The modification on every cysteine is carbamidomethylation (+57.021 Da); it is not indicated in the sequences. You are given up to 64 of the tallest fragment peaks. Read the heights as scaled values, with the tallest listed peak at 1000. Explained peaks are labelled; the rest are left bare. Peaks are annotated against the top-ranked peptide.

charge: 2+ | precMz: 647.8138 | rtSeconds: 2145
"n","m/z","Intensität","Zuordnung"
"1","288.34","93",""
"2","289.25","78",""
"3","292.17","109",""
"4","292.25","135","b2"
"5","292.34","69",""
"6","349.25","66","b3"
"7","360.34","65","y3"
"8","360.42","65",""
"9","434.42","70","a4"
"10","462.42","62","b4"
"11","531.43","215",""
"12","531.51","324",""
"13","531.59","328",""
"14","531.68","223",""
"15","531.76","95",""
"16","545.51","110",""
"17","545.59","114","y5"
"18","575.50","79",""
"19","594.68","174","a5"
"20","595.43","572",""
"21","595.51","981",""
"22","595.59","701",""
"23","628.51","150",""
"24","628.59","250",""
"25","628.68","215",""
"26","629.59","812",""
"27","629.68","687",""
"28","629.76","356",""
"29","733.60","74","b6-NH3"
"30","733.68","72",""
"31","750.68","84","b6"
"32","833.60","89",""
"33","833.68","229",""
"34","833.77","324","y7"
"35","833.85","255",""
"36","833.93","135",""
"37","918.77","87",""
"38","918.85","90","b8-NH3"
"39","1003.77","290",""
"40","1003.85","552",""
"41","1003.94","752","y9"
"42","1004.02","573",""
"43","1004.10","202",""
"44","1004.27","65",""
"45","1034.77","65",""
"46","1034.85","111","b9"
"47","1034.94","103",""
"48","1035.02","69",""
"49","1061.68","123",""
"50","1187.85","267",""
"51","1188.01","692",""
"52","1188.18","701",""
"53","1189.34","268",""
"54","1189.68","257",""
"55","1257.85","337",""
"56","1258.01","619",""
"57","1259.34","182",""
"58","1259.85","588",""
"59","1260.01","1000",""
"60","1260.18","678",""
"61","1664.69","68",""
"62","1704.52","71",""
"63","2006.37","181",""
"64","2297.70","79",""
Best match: YQGLCQGQVNK, 30%

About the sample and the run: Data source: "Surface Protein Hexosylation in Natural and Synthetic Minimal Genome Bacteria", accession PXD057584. Organisms in this study: Mycoplasmoides genitalium G37 and Mycoplasma mycoides subsp. capri str. GM12. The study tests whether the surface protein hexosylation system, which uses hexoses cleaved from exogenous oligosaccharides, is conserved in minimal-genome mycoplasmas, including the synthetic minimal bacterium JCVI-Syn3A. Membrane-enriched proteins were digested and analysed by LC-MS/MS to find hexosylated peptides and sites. Recorded for this sample: strain: JCVI-Syn3A; material: membrane-enriched cell fraction; genotype: synthetic minimal genome; medium: SP4 medium with 3 mg/mL maltose; time: stationary phase; extract: trypsin/Lys-C digest, C18 cleanup. Enzyme: trypsin. The mass spectrometer used for acquisition was LTQ Orbitrap Velos Pro. Fragment m/z values are accurate only to about 0.5.